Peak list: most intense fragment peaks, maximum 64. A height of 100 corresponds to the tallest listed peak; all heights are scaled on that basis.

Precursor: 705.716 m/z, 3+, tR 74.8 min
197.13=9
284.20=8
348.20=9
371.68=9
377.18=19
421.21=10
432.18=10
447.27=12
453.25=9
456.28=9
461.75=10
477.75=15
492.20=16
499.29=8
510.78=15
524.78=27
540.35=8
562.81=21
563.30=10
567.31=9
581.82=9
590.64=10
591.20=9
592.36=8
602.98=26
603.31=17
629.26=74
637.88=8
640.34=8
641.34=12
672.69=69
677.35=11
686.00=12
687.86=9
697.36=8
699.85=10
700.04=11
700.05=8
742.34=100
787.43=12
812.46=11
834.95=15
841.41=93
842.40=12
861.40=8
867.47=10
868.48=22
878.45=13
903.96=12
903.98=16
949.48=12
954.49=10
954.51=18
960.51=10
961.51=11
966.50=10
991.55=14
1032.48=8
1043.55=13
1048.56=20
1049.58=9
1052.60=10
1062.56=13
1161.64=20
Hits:
- VPLHSLAC(cam)LGLLVLHDSDR, firm
Chemical formula: C93H155N27O27S | Calculated mass: 2114.1306 Da | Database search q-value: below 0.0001 | Source protein: Molybdate-anion transporter (MFSD5, Q6N075) | Location: 383-401 | Neutral mass: 2114.126 Da | Order taken from the database: L3-H4, S5-C8, S17-R19
Matched peaks:
197.13=9 [b2]
284.20=8 [internal-LGL]
348.20=9 [internal-PLH]
371.68=9 [y6++]
377.18=19 [y3]
421.21=10 [y7++]
432.18=10 [unknown]
447.27=12 [b4]
453.25=9 [unknown]
456.28=9 [unknown]
461.75=10 [unknown]
477.75=15 [y8++]
492.20=16 [y4]
499.29=8 [unknown]
510.78=15 [unknown]
524.78=27 [b10++]
540.35=8 [unknown]
562.81=21 [y10++]
563.30=10 [unknown]
567.31=9 [unknown]
581.82=9 [unknown]
590.64=10 [unknown]
591.20=9 [unknown]
592.36=8 [unknown]
602.98=26 [unknown]
603.31=17 [unknown]
629.26=74 [y5]
637.88=8 [b12++]
640.34=8 [y17+++]
641.34=12 [unknown]
672.69=69 [y18+++]
677.35=11 [unknown]
686.00=12 [unknown]
687.86=9 [unknown]
697.36=8 [unknown]
699.85=10 [unknown]
700.04=11 [p-NH3+++]
700.05=8 [unknown]
742.34=100 [y6]
787.43=12 [unknown]
812.46=11 [b15++]
834.95=15 [y15++]
841.41=93 [y7]
842.40=12 [unknown]
861.40=8 [unknown]
867.47=10 [unknown]
868.48=22 [unknown]
878.45=13 [b8]
903.96=12 [unknown]
903.98=16 [unknown]
949.48=12 [unknown]
954.49=10 [y8]
954.51=18 [unknown]
960.51=10 [unknown]
961.51=11 [unknown]
966.50=10 [unknown]
991.55=14 [b9]
1032.48=8 [unknown]
1043.55=13 [unknown]
1048.56=20 [b10]
1049.58=9 [y9-H2O]
1052.60=10 [unknown]
1062.56=13 [unknown]
1161.64=20 [b11]

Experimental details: In terms of species, the sample is from Homo sapiens. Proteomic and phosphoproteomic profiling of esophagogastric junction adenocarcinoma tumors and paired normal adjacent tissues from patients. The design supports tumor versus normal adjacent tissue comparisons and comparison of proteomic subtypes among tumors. Sample details: material: esophagogastric junction tissue. Digestion of the proteins employed trypsin. MS instrument: autoflex.